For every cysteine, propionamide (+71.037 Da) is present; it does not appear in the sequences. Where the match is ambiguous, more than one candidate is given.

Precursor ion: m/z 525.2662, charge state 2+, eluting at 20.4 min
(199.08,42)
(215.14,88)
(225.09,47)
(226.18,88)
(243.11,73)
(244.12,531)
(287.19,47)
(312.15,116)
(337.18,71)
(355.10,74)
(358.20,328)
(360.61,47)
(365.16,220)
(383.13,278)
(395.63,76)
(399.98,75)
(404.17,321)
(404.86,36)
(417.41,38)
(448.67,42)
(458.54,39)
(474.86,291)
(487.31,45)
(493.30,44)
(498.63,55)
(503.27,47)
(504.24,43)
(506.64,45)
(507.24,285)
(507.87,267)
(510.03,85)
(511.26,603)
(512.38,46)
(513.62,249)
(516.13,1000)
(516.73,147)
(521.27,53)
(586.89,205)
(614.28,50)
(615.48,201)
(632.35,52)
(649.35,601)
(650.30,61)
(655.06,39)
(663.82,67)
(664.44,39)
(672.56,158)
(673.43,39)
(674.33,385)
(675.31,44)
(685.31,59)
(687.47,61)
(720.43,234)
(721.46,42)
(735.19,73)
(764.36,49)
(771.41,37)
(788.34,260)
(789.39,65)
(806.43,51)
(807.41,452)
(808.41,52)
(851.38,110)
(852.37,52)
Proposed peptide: ELSAQYNPK [very strong]
PTMs: none
Formula: C46H72N12O16
Precursor error: -1.0 ppm
Explained intensity: 61%
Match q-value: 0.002
Neutral mass: 1048.518 Da
Annotation: 244.12 is y2 +PK, 358.20 is y3 +N, 521.27 is y4 +Y, 649.35 is y5 +Q, 720.43 is y6 +A, 807.41 is y7 +S, 404.17 is y7++, 243.11 is b2 +EL, 806.43 is b7, 226.18 is y2-H2O, 503.27 is y4-H2O, 632.35 is y5-NH3, 225.09 is b2-H2O, 312.15 is b3-H2O, 383.13 is b4-H2O, 511.26 is b5-H2O, 674.33 is b6-H2O, 788.34 is b7-H2O, 215.14 is a2, 516.13 is precursor-H2O++, 650.30 is y5 13C, 721.46 is y6 13C, 808.41 is y7 13C

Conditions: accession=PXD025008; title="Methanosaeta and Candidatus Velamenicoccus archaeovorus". Recorded for this sample: run type: fraction series; organism: Methanosaeta and Candidatus Velamenicoccus archaeovorus (enrichment culture); material: cells; medium: methanogenic medium with limonene as carbon source; extract: 10 000 S pellet (10kS cells); fraction: gel slice 02. Digestion was done with trypsin. MS2 spectra: CID, acquired on LTQ Orbitrap Velos. Fragments were measured at unit resolution, so match them within 0.5 m/z.